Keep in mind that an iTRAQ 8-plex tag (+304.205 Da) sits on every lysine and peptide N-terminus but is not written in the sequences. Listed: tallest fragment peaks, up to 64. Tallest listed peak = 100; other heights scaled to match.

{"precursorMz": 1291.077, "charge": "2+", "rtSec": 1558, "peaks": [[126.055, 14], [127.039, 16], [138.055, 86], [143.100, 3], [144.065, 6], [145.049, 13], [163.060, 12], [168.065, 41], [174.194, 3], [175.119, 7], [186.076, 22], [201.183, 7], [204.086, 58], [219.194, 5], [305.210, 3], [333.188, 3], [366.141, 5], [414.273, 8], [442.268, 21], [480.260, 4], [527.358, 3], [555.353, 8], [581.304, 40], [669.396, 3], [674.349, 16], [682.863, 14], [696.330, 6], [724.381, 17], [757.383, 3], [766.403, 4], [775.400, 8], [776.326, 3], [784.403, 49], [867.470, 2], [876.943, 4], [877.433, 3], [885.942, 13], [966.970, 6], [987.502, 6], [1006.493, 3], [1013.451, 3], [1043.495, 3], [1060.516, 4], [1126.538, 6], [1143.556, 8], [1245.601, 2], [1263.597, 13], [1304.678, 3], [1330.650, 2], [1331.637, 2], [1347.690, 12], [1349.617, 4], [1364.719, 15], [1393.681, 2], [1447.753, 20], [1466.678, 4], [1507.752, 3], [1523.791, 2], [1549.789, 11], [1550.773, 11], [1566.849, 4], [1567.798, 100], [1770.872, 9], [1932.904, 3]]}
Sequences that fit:
1) HLN(+1216.42)DTFSAR	fairly high
Modifications: an N-glycan of composition HexNAc2Hex5 on N3 | Elemental formula: C98[13C]7H169N20[15N]O53 | Backbone bonds with an ion: 7 of 8 | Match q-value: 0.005 | Observed mass: 2580.139 Da
Explained peaks:
ox HexNAc fragment: 138.055
ox HexNAc fragment: 144.065
ox HexNAc-2H2O: 168.065
y1: 175.119
ox HexNAc-H2O: 186.076
ox HexNAc: 204.086
tag ion: 305.210
y3: 333.188
ox HexHexNAc: 366.141
a1: 414.273
b1: 442.268
y4: 480.260
a2: 527.358
b2: 555.353
y5: 581.304
b3: 669.396
Y0++: 682.863
y6: 696.330
Y1++: 784.403
b5-H2O: 867.470
Y2++: 885.942
Y3++: 966.970
Y0: 1364.719
Y1: 1567.798
Y2: 1770.872

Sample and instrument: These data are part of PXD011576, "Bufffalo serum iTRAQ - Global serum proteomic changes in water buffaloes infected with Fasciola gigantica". The sample originates from Bos taurus. The sample: material: serum; extract: abundant protein depletion (ProteoMiner), tryptic peptides. The proteins underwent trypsin digestion. Run on LTQ Orbitrap, fragmented with HCD.